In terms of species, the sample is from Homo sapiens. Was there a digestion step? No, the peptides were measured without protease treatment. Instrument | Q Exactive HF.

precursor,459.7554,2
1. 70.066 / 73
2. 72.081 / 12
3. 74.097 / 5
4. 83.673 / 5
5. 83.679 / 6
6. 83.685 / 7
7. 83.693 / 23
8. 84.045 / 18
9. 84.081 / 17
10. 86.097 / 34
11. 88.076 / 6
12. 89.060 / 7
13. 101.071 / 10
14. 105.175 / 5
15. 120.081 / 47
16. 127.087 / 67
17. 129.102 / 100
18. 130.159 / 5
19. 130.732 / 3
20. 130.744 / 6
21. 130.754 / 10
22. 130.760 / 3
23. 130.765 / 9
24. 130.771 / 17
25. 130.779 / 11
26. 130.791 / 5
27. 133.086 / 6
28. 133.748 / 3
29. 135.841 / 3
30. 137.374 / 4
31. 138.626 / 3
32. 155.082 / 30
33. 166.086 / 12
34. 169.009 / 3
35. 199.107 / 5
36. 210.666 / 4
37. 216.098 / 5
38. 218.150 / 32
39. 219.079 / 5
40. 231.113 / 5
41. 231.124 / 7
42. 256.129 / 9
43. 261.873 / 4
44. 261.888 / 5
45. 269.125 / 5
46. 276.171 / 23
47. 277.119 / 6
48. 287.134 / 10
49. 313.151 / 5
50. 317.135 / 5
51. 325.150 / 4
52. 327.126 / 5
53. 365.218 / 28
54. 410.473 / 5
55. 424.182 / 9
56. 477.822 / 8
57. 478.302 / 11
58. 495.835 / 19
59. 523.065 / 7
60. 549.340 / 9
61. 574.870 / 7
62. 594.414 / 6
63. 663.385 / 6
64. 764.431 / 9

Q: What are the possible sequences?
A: GPTNAIFKA
Conf.: 99%

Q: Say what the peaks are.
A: imm(P) (70.066); imm(K-NH3) (84.081); imm(L/I) (86.097); imm(F) (120.081); a2 (127.087); b2 (155.082); internal PT (199.107); internal TN (216.098); y2 (218.150); b3 (256.129); internal TNA-H2O (269.125); internal FK (276.171); internal TNA (287.134); internal PTN (313.151); y3 (365.218); b5-NH3 (424.182); y4 (478.302); y5 (549.340); y6 (663.385); y7 (764.431)

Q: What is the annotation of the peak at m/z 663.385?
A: The peak at m/z 663.385 comes from y6, that is, the last 6 residues (NAIFKA), charge 1+.

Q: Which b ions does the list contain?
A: b2 and b3.

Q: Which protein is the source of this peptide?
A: Poly(rC)-binding protein 1 (PCBP1, Q15365), residues 63 to 71 (not unique: other genes encoding it, 1).

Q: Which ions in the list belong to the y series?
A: y2, y3, y4, y5, y6 and y7.